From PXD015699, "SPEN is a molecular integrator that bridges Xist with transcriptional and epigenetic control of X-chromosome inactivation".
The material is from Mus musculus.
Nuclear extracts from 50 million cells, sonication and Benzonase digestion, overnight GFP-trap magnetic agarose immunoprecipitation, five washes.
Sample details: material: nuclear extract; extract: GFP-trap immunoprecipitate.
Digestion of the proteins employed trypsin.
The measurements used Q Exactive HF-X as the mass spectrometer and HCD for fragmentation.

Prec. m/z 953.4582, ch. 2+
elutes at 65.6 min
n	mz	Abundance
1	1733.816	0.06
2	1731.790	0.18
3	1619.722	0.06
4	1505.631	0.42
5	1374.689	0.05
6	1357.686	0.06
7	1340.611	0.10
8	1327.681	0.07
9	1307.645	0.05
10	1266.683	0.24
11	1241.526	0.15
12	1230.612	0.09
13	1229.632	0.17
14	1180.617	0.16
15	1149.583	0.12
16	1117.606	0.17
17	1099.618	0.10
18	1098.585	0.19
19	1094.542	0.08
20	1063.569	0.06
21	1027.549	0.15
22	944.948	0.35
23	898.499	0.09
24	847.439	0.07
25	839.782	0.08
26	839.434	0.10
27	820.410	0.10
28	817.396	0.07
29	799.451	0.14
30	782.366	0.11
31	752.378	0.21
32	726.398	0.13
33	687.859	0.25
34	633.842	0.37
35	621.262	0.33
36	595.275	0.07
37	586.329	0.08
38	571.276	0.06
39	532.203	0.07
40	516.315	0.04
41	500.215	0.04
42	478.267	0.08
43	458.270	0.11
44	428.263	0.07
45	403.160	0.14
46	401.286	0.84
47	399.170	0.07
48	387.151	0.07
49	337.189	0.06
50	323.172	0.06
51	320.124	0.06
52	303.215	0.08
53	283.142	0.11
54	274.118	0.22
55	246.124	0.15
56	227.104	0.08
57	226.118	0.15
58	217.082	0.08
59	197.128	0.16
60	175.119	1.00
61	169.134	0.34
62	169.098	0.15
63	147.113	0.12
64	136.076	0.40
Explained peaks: y1+ +R 175.12; y3+ +LI 401.29; y4+ +D 516.32; y8++ 458.27; y12++ 687.86; y13++ +E 752.38; b2+ +SW 274.12; b3+ +E 403.16; b4+ +E 532.20; b13+ 1505.63; b15+ +LI 1731.79; y7-NH3+ 799.45; y8-NH3+ 898.50; y9-NH3+ 1027.55; y10-NH3+ 1098.59; y11-NH3+ 1229.63; y12-NH3+ 1357.69; a2+ 246.12; precursor-NH3++ 944.95; EEQ internal 387.15
Interpretation: SWEEQMAEVGRSDLIR (confidence 0.90)
Modified residues: none
Molecular formula: C80H128N24O28S
Monoisotopic mass: 1904.9051 Da
Bond coverage: 7 of 15
Protein match: Transcription factor A, mitochondrial (Tfam, P40630)
Position in protein: 216-231
Observed mass: 1904.902 Da